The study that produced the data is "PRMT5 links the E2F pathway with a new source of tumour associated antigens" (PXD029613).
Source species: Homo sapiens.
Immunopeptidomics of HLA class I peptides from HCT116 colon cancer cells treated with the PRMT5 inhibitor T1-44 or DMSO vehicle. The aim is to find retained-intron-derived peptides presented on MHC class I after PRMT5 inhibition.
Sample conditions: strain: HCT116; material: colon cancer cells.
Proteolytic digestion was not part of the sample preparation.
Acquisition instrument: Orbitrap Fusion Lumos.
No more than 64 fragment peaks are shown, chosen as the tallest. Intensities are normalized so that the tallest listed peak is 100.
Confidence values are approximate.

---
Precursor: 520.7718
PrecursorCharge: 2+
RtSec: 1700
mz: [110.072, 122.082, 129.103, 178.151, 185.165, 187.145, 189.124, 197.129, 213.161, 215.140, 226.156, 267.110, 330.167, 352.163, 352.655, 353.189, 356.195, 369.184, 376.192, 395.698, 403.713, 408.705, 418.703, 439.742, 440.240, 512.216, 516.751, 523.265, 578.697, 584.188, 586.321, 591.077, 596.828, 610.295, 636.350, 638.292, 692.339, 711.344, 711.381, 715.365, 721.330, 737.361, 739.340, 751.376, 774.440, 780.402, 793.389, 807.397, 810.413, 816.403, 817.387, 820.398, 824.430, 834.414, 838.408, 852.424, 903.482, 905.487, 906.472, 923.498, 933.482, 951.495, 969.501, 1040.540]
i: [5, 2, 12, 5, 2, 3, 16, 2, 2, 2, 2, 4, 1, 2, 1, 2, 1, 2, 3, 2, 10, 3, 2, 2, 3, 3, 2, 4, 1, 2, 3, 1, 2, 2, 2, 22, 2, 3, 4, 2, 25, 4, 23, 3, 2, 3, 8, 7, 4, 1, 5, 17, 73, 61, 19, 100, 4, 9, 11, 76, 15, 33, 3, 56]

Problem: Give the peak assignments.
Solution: 189.124 = y2; 774.440 = y7; 903.482 = y8; 267.110 = b2; 523.265 = b4; 638.292 = b5; 739.340 = b6; 852.424 = b7; 951.495 = b8; 721.330 = b6-H2O; 834.414 = b7-H2O; 933.482 = b8-H2O; 610.295 = a5; 711.344 = a6; 824.430 = a7; 923.498 = a8; 1040.540 = p; 185.165 = internal-LV-CO; 187.145 = internal-TL-CO; 197.129 = internal-TL-H2O; 213.161 = internal-LV; 215.140 = internal-TL; 330.167 = internal-DTL; 110.072 = imm. H

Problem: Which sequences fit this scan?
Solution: HEKQDTLVA, 0.98

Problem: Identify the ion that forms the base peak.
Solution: m/z 852.424 corresponds to b7, i.e. the first 7 residues (HEKQDTL), charge 1+.

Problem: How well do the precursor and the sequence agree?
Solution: We calculate m/z 520.7722, so the error is -0.7 ppm.

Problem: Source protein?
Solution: RUN and FYVE domain-containing protein 1 (RUFY1, Q96T51), residues 443 to 451.